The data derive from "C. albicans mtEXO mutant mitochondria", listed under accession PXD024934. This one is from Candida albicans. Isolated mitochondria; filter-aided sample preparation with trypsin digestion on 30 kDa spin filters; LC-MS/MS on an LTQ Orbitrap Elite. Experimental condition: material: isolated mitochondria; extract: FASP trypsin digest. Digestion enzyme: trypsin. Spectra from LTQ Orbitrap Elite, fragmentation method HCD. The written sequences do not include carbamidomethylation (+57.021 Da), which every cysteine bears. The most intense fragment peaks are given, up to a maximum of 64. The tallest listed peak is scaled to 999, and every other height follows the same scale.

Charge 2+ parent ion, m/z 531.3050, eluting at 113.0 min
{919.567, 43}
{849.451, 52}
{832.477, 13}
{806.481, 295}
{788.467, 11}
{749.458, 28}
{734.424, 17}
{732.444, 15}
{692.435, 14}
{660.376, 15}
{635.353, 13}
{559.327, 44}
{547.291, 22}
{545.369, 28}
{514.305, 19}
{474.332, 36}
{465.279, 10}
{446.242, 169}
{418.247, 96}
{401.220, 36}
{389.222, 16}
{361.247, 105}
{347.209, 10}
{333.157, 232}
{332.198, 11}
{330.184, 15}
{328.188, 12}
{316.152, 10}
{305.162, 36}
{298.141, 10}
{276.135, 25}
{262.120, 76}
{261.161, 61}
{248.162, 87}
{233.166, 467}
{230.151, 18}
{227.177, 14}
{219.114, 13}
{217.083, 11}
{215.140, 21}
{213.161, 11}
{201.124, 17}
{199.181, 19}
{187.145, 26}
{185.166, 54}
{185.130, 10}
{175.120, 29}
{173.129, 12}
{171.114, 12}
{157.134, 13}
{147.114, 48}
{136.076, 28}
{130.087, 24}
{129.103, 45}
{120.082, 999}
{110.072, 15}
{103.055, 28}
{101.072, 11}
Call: VIDVAEFIR, probability 0.95
Precursor mass error: +3.5 ppm; Cleavages seen: 4 of 8; Measured neutral mass: 1060.595 Da; Residues whose order the peaks leave open: V1-I2, A5-I8
Annotation: 120.082 (imm. F), 418.247 (y3-NH3), 185.166 (a2), 849.451 (y7), 175.120 (y1), 547.291 (y4-NH3), 734.424 (y6), 635.353 (y5), 328.188 (b3), 213.161 (b2)